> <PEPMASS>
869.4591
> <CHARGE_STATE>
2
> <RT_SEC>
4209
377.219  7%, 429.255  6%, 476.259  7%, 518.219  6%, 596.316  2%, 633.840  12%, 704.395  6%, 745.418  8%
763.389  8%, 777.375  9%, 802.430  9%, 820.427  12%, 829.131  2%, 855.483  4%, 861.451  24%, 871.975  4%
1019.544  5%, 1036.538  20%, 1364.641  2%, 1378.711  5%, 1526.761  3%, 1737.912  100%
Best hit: VLFDNISFGINKDQK (confidence 0.90)
Mods: none; Calculated monoisotopic mass: 1736.9097 Da; Error: -3.5 ppm; Intensity explained: 58%; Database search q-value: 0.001; Neutral mass: 1736.904 Da; Residues whose order the peaks leave open: V1-L2, D4-I6, S7-F8, I10-K15
Fragment assignments:
1737.912  p
1036.538  y9
802.430  y7
745.418  y6
763.389  y13(2+)
1378.711  y12

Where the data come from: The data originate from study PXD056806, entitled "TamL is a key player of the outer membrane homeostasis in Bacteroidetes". Origin (species): Flavobacterium johnsoniae. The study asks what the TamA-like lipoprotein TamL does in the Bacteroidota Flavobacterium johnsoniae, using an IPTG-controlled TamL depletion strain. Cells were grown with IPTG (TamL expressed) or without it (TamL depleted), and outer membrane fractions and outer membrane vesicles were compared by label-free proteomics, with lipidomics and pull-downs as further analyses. The proteins were cleaved with trypsin. Instrument: timsTOF Pro.